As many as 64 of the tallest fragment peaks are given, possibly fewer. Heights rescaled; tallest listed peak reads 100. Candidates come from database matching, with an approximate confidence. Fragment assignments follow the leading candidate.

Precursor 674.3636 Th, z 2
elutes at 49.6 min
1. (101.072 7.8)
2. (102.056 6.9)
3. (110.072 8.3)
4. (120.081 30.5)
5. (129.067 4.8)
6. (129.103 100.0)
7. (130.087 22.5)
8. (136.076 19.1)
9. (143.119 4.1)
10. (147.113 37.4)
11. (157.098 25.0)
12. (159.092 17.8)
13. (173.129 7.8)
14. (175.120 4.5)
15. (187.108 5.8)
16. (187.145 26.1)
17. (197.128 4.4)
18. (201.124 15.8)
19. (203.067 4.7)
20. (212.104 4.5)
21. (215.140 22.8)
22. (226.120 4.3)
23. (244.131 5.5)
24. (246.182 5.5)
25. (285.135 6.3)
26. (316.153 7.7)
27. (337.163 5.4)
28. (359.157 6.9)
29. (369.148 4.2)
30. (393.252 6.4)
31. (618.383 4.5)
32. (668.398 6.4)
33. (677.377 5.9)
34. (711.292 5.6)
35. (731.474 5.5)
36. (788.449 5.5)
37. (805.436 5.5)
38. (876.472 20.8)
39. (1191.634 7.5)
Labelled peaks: 147.113 -> y1 +K; 246.182 -> y2 +V; 393.252 -> y3 +F; 677.377 -> y5 +HF; 805.436 -> y6 +Q; 876.472 -> y7 +A; 1191.634 -> y10 +SDL; 157.098 -> b2 +GV; 244.131 -> b3 +S; 359.157 -> b4 +D; 130.087 -> y1-NH3; 226.120 -> b3-H2O; 129.103 -> a2; 187.108 -> internal VS; 203.067 -> internal SD; 285.135 -> internal HF; 316.153 -> internal SDL; 337.163 -> internal AQH; 101.072 -> Q immonium; 110.072 -> H immonium; 120.081 -> F immonium
Plausible peptides:
- GVSDLAQHFFVK: confident
Error: +10.6 ppm
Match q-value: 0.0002
Species: Dictyostelium discoideum
Observed mass: 1346.713 Da
Residues whose order the peaks leave open: G1-V2, H8-F9

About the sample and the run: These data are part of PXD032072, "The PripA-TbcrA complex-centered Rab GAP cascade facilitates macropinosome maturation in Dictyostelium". The analysed material came from Dictyostelium discoideum. Proteins were proteolysed with trypsin. The mass spectrometer used was Q Exactive, with HCD as the fragmentation method.